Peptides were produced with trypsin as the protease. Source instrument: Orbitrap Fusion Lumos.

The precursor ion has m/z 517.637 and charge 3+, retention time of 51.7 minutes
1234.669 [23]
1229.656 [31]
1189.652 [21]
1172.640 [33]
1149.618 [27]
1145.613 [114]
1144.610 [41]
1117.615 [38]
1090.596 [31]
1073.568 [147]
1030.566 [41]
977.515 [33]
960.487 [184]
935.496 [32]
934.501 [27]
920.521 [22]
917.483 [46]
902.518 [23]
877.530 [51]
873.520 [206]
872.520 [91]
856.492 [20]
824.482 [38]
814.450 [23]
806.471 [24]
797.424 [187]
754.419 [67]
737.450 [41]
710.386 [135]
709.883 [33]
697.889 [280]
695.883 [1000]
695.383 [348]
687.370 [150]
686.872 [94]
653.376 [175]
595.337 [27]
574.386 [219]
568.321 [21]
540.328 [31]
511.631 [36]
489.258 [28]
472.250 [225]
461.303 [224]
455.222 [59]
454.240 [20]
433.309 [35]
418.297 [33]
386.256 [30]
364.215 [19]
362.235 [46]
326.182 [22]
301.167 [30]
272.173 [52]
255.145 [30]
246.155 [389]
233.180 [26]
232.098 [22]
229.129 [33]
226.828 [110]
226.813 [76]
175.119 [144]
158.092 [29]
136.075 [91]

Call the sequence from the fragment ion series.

The 3+ precursor ion, m/z 517.637, has neutral mass 1549.889 Da.

With water plus a proton (19.018) as the starting point, the y ladder from the C-terminus reads:
y1 175.119: +156.101 = R
y2 246.155: +71.036 = A
y4 472.250: +226.095 = maybe E + P; order not shown
y? 814.450: +342.200 = maybe R + W; order not shown
y? 977.515: +163.065 = Y
y? 1090.596: +113.081 = L/I
Beyond the last y ion, up to the whole peptide (MH+): 460.30 = maybe R, or G + V, after taking off the terminal +304.21; order not shown

b series | from N-terminus | start H+ (1.007):
b1 362.235: +361.228 = G with the terminal +304.21
b2 461.303: +99.068 = V
b3 574.386: +113.083 = L/I
b4 737.450: +163.064 = Y
b5 824.482: +87.032 = S

Given the precursor mass, the b ion at 824.482 and the y ion at 472.250 break bonds that are 255.17 apart: maybe R + V; order not shown

What the steps support is (+304.21)-GVLYS[255.17][226.095]AR; they leave the rest open. Read L as L or I.

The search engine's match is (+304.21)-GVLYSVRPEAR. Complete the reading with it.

Gap 255.17 -> VR (255.170)
Gap 226.095 -> PE (226.095)
The whole peptide comes to 1549.890 Da, against 1549.889 measured.

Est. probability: 0.99
Interpreted peaks: 136.075 is imm. Y | 158.092 is y1-NH3 | 175.119 is y1 | 229.129 is y2-NH3 | 246.155 is y2 | 362.235 is b1 | 364.215 is y6++ | 433.309 is a2 | 454.240 is y4-H2O | 455.222 is y4-NH3 | 461.303 is b2 | 472.250 is y4 | 489.258 is y8++ | 511.631 is prec-H2O+++ | 540.328 is b7++ | 574.386 is b3 | 595.337 is y10++ | 653.376 is b9++ | 710.386 is y6-NH3 | 737.450 is b4 | 797.424 is y7-NH3 | 806.471 is b5-H2O | 814.450 is y7 | 824.482 is b5 | 960.487 is y8-NH3 | 977.515 is y8 | 1073.568 is y9-NH3 | 1090.596 is y9 | 1172.640 is y10-NH3